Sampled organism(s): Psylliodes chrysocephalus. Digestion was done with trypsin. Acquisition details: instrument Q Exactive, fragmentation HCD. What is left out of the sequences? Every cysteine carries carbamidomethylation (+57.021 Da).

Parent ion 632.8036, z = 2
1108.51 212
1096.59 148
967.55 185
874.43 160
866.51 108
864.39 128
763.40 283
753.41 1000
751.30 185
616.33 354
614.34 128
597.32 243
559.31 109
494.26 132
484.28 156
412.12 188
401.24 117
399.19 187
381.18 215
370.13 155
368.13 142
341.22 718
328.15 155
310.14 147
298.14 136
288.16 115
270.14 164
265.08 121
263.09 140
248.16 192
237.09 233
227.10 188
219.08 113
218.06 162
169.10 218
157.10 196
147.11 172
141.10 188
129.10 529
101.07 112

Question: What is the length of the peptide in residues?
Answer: A total of 12 residues.

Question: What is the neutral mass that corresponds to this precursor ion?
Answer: Neutral mass: 1263.593 Da; formula: (m/z − 1.00728) × 2.

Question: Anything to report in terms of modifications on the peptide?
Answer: Negative.

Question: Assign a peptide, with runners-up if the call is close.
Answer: GVGCQFGPDVTK
Match confidence: 99%

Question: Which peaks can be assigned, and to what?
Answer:
147.11 y1
248.16 y2
559.31 y5
616.33 y6
763.40 y7
1108.51 y10
157.10 b2
874.43 y8-NH3
129.10 a2
101.07 imm(Q)

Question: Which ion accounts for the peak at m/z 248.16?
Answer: The m/z 248.16 peak is y2, meaning the last 2 residues (TK), charge 1+.

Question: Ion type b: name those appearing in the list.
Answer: b2.

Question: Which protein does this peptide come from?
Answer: Serine/threonine-protein phosphatase 5 (PSYICH_LOCUS11045, A0A9P0D7Q7), residues 391 to 402.

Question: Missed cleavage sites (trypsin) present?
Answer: No, none.